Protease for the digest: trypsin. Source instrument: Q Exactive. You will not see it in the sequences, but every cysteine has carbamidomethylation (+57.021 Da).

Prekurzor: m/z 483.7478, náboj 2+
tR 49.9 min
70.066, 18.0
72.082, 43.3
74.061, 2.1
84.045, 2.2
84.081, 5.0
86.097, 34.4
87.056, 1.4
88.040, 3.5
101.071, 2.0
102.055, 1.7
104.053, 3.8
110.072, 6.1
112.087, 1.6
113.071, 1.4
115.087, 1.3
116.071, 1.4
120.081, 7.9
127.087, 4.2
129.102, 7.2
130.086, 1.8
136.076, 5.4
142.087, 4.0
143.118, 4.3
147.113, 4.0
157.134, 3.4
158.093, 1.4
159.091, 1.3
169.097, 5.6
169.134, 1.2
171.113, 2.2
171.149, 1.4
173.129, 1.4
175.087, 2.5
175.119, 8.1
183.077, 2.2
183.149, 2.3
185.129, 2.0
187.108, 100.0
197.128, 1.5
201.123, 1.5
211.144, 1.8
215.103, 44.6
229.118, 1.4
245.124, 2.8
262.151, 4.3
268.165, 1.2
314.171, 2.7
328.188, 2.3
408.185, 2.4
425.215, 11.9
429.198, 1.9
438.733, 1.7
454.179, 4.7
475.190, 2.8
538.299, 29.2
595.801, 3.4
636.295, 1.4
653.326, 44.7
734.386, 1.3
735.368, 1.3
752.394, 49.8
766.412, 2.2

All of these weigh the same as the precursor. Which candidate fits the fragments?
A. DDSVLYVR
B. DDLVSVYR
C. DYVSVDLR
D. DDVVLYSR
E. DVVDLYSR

E; DVVDLYSR. Matched b and y ions by option: 1 for A, 1 for B, 1 for C, 5 for D and 9 for E.

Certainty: secure
Fragment ions:
ion	m/z
immonium V	72.082
immonium L/I	86.097
a1	88.040
immonium R-NH3	112.087
immonium Y	136.076
y1-NH3	158.093
y1	175.119
a2	187.108
int DL-CO	201.123
b2	215.103
int DL	229.118
y2-NH3	245.124
y2	262.151
b3	314.171
int VDL	328.188
y3-NH3	408.185
y3	425.215
b4	429.198
y4	538.299
y5-NH3	636.295
y5	653.326
y6-H2O	734.386
y6-NH3	735.368
y6	752.394